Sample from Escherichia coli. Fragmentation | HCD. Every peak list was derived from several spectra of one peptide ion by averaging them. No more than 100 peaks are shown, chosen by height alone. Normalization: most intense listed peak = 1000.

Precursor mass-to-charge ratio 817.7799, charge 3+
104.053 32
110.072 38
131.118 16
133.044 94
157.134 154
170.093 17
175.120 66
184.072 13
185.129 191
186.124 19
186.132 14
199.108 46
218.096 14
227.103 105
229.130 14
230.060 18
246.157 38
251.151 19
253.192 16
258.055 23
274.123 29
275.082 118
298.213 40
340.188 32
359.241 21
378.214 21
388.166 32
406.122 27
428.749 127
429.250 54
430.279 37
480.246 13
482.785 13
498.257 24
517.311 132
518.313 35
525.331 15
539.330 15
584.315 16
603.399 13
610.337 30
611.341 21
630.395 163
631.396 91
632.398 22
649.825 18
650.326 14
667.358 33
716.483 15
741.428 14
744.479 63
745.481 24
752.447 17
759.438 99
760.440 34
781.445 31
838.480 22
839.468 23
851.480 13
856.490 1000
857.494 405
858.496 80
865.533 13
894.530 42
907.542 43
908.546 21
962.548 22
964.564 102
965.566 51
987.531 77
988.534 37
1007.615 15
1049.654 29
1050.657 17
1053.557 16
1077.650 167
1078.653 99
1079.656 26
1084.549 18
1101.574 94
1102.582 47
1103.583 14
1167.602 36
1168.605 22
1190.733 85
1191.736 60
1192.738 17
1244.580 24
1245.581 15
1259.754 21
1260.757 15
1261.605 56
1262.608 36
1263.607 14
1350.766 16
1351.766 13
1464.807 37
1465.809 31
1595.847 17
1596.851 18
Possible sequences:
#1 AILPVHLYGLLC[Carbamidomethyl]NMPEISAIAR (secure, 99%)
PTMs: carbamidomethylation on C12
Calculated monoisotopic mass: 2450.3178 Da
Explained intensity: 91%
Residues the ladder does not order: A1-I2, P4-L7
What each peak is: imm(M) 104.053; imm(H) 110.072; imm(C(cam)) 133.044; a2 157.134; y1 175.120; b2 185.129; b2 isotope 186.132; int. PE-CO 199.108; int. PE 227.103; y2-NH3 229.130; y2 246.157; int. HL 251.151; int. LC[Carbamidomethyl] 274.123; int. C[Carbamidomethyl]N 275.082; b3 298.213; int. PEI 340.188; y3 359.241; int. LC[Carbamidomethyl]N 388.166; int. C[Carbamidomethyl]NM 406.122; y8²⁺ 428.749; y8²⁺ isotope 429.250; y4 430.279; b9²⁺ 482.785; int. PEISA 498.257; y5 517.311; y5 isotope 518.313; b10²⁺ 539.330; int. PVHLY 610.337; int. PEISAI 611.341; y6 630.395; y6 isotope 631.396; y6 2nd isotope 632.398; int. PVHLYG 667.358; a7 716.483; y7-H2O 741.428; b7 744.479; b7 isotope 745.481; y7 759.438; y7 isotope 760.440; y8-H2O 838.480; y8-NH3 839.468; y8 856.490; y8 isotope 857.494; y8 2nd isotope 858.496; b8 907.542; b8 isotope 908.546; b9 964.564; b9 isotope 965.566; y9 987.531; y9 isotope 988.534; a10 1049.654; a10 isotope 1050.657; b10 1077.650; b10 isotope 1078.653; b10 2nd isotope 1079.656; y10-NH3 1084.549; y10 1101.574; y10 isotope 1102.582; y10 2nd isotope 1103.583; b11 1190.733; b11 isotope 1191.736; b11 2nd isotope 1192.738; y11-NH3 1244.580; y11-NH3 isotope 1245.581; y11 1261.605; y11 isotope 1262.608; y11 2nd isotope 1263.607; b12 1350.766; b12 isotope 1351.766; b13 1464.807; b13 isotope 1465.809; b14 1595.847; b14 isotope 1596.851